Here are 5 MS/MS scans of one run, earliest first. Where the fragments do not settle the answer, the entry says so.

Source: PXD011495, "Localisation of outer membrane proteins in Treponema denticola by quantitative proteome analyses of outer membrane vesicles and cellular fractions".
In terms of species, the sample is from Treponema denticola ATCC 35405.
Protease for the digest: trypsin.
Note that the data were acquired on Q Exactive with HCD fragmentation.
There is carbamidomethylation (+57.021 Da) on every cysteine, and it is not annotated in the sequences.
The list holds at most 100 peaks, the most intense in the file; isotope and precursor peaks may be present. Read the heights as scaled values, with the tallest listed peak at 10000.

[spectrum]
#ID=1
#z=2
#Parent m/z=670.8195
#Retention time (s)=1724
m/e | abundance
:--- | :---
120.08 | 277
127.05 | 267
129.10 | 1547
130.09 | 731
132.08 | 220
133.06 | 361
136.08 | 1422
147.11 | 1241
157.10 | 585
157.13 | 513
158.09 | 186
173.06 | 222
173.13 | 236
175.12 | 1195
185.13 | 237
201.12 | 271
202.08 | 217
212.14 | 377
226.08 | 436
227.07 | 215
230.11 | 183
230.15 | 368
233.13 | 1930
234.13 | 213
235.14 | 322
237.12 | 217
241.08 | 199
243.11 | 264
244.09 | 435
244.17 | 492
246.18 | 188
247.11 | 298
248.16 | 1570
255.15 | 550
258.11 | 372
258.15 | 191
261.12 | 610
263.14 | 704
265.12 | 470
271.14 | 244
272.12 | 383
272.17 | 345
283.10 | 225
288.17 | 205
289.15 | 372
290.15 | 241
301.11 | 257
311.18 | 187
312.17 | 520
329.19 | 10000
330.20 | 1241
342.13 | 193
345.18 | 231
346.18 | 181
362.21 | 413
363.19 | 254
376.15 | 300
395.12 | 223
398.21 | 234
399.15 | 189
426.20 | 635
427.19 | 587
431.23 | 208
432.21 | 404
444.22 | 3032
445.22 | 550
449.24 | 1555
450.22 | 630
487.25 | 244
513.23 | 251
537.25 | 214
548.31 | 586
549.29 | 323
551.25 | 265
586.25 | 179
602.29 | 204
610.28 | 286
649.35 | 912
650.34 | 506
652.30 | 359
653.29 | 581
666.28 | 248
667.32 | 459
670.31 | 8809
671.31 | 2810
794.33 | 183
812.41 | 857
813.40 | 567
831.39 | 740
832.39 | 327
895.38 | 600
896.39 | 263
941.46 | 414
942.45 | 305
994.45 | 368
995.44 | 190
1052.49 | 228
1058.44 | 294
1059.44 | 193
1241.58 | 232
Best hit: VGN[Deamidated]QEYTVSNTK, probability 0.85; alternatively VGNQ[Deamidated]EYTVSNTK, probability 0.10
Share of listed intensity explained: 21%
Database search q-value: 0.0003
Explained peaks for the leading candidate: 129.10 is a2, 130.09 is y1-NH3, 136.08 is immonium Y, 147.11 is y1, 157.10 is b2, 230.15 is y2-H2O, 248.16 is y2, 272.12 is b3, 301.11 is internal GN[Deamidated]Q, 345.18 is y3-NH3, 362.21 is y3, 431.23 is y4-H2O, 432.21 is y4-NH3, 449.24 is y4, 548.31 is y5, 649.35 is y6, 812.41 is y7, 941.46 is y8, 942.45 is y8 M+1, 1052.49 is y9-NH3, 1241.58 is y11

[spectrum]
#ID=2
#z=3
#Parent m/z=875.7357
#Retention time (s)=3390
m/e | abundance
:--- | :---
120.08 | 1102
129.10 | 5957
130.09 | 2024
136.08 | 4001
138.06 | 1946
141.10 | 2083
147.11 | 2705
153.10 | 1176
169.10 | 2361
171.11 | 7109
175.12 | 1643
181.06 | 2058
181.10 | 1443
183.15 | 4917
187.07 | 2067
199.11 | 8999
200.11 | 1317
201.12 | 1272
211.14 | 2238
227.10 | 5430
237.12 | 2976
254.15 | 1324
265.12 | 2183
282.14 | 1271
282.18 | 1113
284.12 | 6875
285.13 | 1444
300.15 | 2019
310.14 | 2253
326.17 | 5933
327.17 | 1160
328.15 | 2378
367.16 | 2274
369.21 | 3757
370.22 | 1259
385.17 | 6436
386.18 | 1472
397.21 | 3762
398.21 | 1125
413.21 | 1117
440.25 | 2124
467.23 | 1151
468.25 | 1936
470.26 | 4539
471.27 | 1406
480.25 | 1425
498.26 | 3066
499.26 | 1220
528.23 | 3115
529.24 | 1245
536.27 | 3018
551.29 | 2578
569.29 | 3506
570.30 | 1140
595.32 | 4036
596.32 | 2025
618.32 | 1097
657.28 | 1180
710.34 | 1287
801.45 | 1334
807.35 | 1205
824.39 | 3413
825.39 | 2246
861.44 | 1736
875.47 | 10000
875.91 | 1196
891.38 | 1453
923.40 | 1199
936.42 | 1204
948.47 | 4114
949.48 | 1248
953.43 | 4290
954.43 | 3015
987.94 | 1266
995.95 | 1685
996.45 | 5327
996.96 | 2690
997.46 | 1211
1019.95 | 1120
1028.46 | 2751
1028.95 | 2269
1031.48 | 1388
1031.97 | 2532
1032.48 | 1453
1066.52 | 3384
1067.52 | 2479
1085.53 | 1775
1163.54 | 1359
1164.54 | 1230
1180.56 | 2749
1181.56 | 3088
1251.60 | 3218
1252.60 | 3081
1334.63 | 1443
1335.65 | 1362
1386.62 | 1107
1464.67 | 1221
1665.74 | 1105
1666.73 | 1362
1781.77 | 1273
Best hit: TPEGIAPLDSDEM[Oxidation]ANLENDRYEK with an M+2 precursor, probability 0.99
Share of listed intensity explained: 58%
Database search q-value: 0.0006
Explained peaks: 129.10 is y1-H2O, 130.09 is y1-NH3, 136.08 is immonium Y, 147.11 is y1, 171.11 is a2, 181.10 is b2-H2O, 199.11 is b2, 200.11 is b2 M+1, 282.18 is internal IAP, 284.12 is internal PEG, 285.13 is internal PEG M+1, 300.15 is a3, 310.14 is b3-H2O, 326.17 is internal PLD, 327.17 is internal PLD M+1, 328.15 is b3, 367.16 is b4-H2O, 385.17 is b4, 386.18 is internal NDR, 397.21 is internal PEGI, 398.21 is internal PEGI M+1, 413.21 is internal PLDS, 468.25 is internal PEGIA, 470.26 is a5, 471.27 is a5 M+1, 480.25 is b5-H2O, 498.26 is b5, 499.26 is b5 M+1, 528.23 is internal PLDSD, 529.24 is internal PLDSD M+1, 551.29 is b6-H2O, 569.29 is b6, 570.30 is b6 M+1, 595.32 is y4, 596.32 is y4 M+1, 657.28 is internal PLDSDE, 710.34 is y5, 824.39 is y6, 825.39 is y6 M+1, 953.43 is y7, 954.43 is y7 M+1, 1066.52 is y8, 1067.52 is y8 M+1, 1163.54 is y9-NH3, 1164.54 is y9-NH3 M+1, 1180.56 is y9, 1181.56 is y9 M+1, 1251.60 is y10, 1252.60 is y10 M+1, 1334.63 is y11-CH4SO, 1665.74 is y14-CH4SO, 1666.73 is y14-CH4SO M+1

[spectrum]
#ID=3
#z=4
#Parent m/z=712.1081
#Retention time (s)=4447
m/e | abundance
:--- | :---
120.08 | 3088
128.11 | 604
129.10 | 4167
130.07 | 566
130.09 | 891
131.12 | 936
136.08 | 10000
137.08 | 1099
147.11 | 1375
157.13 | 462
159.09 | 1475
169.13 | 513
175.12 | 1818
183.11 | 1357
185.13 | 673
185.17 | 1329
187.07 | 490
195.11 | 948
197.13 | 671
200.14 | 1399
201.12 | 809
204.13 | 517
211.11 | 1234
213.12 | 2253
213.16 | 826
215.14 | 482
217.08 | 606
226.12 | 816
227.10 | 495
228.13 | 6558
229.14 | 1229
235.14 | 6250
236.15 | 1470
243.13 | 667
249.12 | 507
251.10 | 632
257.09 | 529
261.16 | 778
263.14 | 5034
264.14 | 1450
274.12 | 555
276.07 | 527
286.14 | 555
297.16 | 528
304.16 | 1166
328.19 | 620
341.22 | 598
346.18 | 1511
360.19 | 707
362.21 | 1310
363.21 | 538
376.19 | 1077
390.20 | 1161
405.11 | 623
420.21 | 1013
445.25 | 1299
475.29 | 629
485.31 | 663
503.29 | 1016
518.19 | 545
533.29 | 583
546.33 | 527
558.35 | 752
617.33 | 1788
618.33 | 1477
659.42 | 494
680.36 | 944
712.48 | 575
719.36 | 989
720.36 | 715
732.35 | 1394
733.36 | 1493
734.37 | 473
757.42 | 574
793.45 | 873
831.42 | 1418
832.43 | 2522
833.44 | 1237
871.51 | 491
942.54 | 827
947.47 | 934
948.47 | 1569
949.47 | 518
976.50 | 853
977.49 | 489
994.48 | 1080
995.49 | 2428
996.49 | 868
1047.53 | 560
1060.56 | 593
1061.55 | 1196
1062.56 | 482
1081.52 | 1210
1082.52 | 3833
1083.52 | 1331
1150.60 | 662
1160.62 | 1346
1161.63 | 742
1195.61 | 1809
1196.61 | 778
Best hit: DKPVYVYSETNDESFKAAEILVGNR with an M+1 precursor, probability 0.75; alternatively DKPVYVYSETN[Deamidated]DESFKAAEILVGNR, probability 0.15
Explained peaks for the leading candidate: 120.08 is immonium F, 136.08 is immonium Y, 137.08 is immonium Y M+1, 175.12 is y1, 226.12 is b2-H2O, 227.10 is b2-NH3, 346.18 is y3, 445.25 is y4, 558.35 is y5, 871.51 is y8, 942.54 is y9, 1081.52 is b9, 1082.52 is b9 M+1, 1083.52 is b9 M+2

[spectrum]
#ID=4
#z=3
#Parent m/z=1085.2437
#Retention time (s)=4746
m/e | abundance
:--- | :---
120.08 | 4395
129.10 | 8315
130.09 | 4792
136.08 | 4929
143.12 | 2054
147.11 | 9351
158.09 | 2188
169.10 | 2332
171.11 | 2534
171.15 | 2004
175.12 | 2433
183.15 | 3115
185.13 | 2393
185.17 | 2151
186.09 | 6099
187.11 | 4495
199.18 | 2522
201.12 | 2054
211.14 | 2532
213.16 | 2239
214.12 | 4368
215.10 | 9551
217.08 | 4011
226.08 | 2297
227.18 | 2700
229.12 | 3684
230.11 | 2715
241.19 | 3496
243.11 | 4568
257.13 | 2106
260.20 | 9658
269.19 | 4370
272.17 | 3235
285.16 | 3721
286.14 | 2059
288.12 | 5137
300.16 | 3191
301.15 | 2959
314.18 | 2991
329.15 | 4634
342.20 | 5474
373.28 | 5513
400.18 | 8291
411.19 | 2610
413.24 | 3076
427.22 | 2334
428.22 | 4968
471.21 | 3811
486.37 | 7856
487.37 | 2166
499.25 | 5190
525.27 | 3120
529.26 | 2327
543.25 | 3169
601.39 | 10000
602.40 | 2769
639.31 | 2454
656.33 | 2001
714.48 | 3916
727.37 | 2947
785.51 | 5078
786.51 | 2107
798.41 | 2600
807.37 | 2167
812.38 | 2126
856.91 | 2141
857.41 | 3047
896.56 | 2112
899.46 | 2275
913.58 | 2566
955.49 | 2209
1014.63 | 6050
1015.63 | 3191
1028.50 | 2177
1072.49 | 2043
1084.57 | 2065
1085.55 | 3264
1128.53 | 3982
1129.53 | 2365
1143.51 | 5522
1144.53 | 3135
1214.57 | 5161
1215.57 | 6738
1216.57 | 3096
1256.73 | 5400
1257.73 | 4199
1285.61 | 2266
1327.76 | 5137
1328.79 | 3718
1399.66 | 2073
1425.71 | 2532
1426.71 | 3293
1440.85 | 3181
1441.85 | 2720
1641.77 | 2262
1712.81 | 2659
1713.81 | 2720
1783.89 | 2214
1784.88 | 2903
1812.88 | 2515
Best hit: VDVNAADETGRSPLSEAVLANQTQAIDLLLK with an M+2 precursor, probability 0.99
Share of listed intensity explained: 71%
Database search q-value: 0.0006
Explained peaks: 129.10 is y1-H2O, 130.09 is y1-NH3, 143.12 is internal AV-CO, 147.11 is y1, 158.09 is internal NA-CO, 171.11 is internal AV, 183.15 is internal PL-CO, 185.13 is internal LA, 185.17 is internal VL-CO, 186.09 is internal NA, 187.11 is a2, 199.18 is internal LL-CO, 201.12 is internal LS, 211.14 is internal PL, 213.16 is internal VL, 214.12 is internal VN, 215.10 is b2, 217.08 is internal SE, 227.18 is internal LL, 229.12 is internal ID, 230.11 is internal QT, 243.11 is internal NQ, 257.13 is internal NAA, 260.20 is y2, 285.16 is internal VNA, 288.12 is internal ETG, 300.16 is internal EAV, 301.15 is internal TQA, 314.18 is b3, 329.15 is internal DVN, 342.20 is internal IDL, 373.28 is y3, 400.18 is internal DVNA, 411.19 is b4-NH3, 413.24 is internal EAVL, 428.22 is b4, 486.37 is y4, 487.37 is y4 M+1, 499.25 is b5, 601.39 is y5, 602.40 is y5 M+1, 714.48 is y6, 785.51 is y7, 786.51 is y7 M+1, 812.38 is b16-H2O^2+, 856.91 is b17^2+, 857.41 is b17^2+ M+1, 896.56 is y8-NH3, 913.58 is y8, 1014.63 is y9, 1015.63 is y9 M+1, 1128.53 is b11, 1129.53 is b11 M+1, 1215.57 is b12, 1216.57 is b12 M+1, 1256.73 is y11, 1257.73 is y11 M+1, 1327.76 is y12, 1425.71 is b14, 1426.71 is b14 M+1, 1440.85 is y13, 1641.77 is b16, 1712.81 is b17, 1713.81 is b17 M+1

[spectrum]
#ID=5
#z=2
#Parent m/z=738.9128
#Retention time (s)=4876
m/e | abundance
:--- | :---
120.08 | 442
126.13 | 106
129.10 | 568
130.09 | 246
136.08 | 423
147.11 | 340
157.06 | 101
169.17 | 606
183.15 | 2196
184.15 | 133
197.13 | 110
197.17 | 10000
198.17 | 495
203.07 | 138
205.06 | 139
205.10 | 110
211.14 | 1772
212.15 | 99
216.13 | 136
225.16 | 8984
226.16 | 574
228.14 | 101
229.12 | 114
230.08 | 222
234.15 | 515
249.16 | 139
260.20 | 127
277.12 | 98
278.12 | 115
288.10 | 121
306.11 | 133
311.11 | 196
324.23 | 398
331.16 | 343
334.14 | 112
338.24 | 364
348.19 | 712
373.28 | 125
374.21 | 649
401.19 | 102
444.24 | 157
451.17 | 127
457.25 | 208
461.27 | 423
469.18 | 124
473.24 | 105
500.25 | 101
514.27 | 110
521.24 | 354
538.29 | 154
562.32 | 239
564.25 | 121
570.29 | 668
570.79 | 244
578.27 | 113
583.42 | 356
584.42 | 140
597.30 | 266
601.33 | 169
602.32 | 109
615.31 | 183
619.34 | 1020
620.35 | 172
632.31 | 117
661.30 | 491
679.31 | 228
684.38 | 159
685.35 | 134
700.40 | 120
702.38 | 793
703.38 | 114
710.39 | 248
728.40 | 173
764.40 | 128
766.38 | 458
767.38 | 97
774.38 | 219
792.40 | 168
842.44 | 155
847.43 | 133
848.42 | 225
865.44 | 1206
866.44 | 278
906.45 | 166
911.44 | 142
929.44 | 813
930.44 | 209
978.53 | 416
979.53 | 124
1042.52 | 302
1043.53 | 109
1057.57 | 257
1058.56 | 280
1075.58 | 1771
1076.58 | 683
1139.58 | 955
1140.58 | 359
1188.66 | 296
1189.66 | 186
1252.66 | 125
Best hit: SDLGFEMIPILLK with an M+1 precursor, probability 0.35
Explained peaks: 120.08 is immonium F, 129.10 is y1-H2O, 130.09 is y1-NH3, 147.11 is y1, 203.07 is b2, 260.20 is y2, 373.28 is y3, 583.42 is y5, 584.42 is y5 M+1